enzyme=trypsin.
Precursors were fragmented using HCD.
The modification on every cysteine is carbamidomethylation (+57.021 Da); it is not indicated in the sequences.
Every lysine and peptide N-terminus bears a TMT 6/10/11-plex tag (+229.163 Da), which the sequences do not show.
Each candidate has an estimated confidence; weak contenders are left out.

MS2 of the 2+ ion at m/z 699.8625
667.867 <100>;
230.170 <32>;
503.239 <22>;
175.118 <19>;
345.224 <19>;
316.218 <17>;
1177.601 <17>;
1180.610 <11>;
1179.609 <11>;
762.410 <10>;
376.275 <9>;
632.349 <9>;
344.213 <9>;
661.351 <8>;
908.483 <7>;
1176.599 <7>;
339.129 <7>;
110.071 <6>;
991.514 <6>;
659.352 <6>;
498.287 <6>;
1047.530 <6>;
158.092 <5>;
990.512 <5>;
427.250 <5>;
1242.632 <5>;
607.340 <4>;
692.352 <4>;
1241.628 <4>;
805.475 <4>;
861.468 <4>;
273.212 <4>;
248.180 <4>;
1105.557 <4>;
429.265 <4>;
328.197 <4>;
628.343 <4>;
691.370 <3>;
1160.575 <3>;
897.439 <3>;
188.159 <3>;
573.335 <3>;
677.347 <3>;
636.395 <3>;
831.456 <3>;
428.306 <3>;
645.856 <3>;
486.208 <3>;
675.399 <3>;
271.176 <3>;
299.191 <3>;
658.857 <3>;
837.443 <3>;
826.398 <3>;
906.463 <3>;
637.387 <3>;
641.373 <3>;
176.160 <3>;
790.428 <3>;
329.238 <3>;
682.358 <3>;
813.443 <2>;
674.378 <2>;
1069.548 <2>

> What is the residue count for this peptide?
The peptide is 10 residues long.

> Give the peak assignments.
precursor-CH4SO 2+	667.867
intact tag	230.170
y(1)	175.118
y(3)	345.224
a(1)	316.218
b(1)	344.213
b(4)-CH4SO	661.351
y(8)	908.483
y(9)-CH4SO	991.514
b(3)-CH4SO	498.287
b(8)-CH4SO	1047.530
y(1)-NH3	158.092
b(7)-CH4SO	990.512
b(2)-CH4SO	427.250
b(6)-CH4SO	861.468
y(3)-NH3	328.197
y(5)	573.335
y(2)-NH3	271.176
y(7)	837.443
b(5)	826.398
y(6)	674.378

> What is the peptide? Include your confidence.
1. NM[+15.9949]AYTVEGIR	0.99

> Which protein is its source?
Cytochrome b-c1 complex subunit 2, mitochondrial (Uqcrc2, Q9DB77, Mus musculus), residues 118 to 127.

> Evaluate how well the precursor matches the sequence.
m/z calculated: 699.8661. Resulting error: -5.1 ppm.